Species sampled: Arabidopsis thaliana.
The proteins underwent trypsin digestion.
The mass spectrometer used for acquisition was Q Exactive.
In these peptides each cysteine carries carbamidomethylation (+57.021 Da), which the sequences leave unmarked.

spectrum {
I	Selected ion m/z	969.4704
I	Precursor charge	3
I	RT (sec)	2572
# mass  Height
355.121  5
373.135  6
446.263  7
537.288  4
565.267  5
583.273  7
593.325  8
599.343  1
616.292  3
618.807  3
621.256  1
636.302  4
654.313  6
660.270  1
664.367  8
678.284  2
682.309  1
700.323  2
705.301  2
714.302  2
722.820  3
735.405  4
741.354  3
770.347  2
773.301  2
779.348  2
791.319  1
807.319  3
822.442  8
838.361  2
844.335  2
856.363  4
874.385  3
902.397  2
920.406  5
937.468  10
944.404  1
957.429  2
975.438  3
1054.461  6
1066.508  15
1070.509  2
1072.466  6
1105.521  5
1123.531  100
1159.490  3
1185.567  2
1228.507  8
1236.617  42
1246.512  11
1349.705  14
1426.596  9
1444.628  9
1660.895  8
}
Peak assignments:
446.263 → y4
593.325 → y5
664.367 → y6
735.405 → y7
822.442 → y8
937.468 → y9
1066.508 → y10
1123.531 → y11
1236.617 → y12
618.807 → y12^2
1349.705 → y13
1660.895 → y16
373.135 → b3
583.273 → b5
654.313 → b6
741.354 → b7
856.363 → b8
1159.490 → b11
1246.512 → b12
1444.628 → b14
1105.521 → y11-H2O
355.121 → b3-H2O
565.267 → b5-H2O
636.302 → b6-H2O
838.361 → b8-H2O
1228.507 → b12-H2O
1426.596 → b14-H2O
Best match: EDQPIASDSESSPTLLIGEDSAAFELGK (confident, 99%)
Mods: none | Chemical formula: C124H196N30O50 | Precursor mass error: +6.1 ppm | Share of listed intensity explained: 83% | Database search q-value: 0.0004 | Neutral mass: 2905.389 Da